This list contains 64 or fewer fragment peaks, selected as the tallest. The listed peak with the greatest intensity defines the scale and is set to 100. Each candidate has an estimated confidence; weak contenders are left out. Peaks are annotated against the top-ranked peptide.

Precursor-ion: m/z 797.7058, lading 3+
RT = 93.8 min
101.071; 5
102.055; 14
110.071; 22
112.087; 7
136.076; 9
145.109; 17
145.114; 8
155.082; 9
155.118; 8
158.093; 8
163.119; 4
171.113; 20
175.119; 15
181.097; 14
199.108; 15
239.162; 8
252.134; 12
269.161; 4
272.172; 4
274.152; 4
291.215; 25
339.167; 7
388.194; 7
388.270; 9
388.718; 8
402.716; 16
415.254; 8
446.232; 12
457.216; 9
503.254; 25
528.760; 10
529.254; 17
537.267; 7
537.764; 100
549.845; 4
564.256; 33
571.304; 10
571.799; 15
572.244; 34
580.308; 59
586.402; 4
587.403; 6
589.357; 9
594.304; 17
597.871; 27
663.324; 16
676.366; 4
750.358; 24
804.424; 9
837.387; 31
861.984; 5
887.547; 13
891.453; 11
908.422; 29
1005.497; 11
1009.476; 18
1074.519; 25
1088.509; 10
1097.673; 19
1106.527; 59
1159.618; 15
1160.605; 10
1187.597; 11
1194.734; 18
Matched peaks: 175.12 y_1 +R, 564.26 y_6, 663.32 y_7 +V, 750.36 y_8 +S, 837.39 y_9 +S, 908.42 y_10 +A, 1009.48 y_11 +T, 1106.53 y_12 +P, 415.25 b_2 +[iTRAQ4plex]-NR, 676.37 b_5 +GFG, 804.42 b_6 +Q, 402.72 b_6++, 891.45 b_7 +S, 446.23 b_7++, 1005.50 b_8 +N, 503.25 b_8++, 158.09 y_1-NH3, 1088.51 y_12-H2O, 1074.52 b_9-H3PO4, 537.76 b_9-H3PO4++, 1187.60 b_10-H3PO4, 594.30 b_10-H3PO4++, 171.11 int. PT-CO, 181.10 int. PT-H2O, 199.11 int. PT, 101.07 Q immonium, 112.09 R-NH3 immonium, 145.11 cleaved tag
Ranked matches:
1. [iTRAQ4plex]-NRGFGQSNS[Phospho]LPTASSVGSGMGR	confident
Chemical formula: C91[13C]3H156N32[15N]O36PS
Calculated monoisotopic mass: 2390.0920 Da
Explained intensity: 56%
Bonds covered: 13 of 21
Observed mass: 2390.096 Da
Stretches of unproven order: N1-R2, G3-G5, S9-L10, G17-G21

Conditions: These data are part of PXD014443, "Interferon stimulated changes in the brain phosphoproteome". Source species: Mus musculus. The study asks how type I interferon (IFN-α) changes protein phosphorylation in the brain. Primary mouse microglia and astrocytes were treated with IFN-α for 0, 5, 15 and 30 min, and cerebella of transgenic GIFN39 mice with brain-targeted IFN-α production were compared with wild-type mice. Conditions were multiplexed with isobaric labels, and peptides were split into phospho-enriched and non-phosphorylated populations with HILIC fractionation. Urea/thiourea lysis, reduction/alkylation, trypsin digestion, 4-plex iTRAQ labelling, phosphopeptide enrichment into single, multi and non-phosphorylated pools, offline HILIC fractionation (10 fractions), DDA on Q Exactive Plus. Sample conditions: material: primary astrocytes; extract: singly phosphorylated peptides; fraction: 2. Protease used: trypsin.